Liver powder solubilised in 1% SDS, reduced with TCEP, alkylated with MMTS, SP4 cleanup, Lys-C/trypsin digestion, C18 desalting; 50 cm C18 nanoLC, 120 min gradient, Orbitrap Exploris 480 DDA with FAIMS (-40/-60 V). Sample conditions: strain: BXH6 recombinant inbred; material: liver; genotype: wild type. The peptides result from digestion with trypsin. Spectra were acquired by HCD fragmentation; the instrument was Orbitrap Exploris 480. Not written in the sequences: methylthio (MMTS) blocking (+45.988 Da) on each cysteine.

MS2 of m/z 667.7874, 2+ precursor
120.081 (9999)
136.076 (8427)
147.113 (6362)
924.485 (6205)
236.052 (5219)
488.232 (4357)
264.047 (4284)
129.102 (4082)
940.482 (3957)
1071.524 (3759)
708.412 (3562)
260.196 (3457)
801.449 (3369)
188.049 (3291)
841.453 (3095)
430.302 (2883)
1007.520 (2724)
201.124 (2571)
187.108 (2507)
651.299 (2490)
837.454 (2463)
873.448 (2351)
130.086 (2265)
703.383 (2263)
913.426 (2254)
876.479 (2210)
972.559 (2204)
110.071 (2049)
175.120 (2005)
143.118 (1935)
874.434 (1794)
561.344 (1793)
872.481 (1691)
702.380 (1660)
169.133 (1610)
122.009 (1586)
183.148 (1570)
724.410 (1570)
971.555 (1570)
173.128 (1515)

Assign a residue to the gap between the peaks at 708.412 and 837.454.
A difference of 129.042 is observed; it matches glutamate (E), residue mass 129.043.

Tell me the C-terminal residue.
That is lysine (K).

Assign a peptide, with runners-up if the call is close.
NCM(+15.99)SEFMGLIK (prob. 99%)

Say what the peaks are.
{"y1": 147.113, "y2": 260.196, "y4": 430.302, "y5": 561.344, "y6": 708.412, "y7": 837.454, "y8": 924.485, "y9": 1071.524, "b2": 264.047, "y1-H2O": 129.102, "y1-NH3": 130.086, "y9-CH4SO": 1007.520, "a2": 236.052, "Imm-F": 120.081}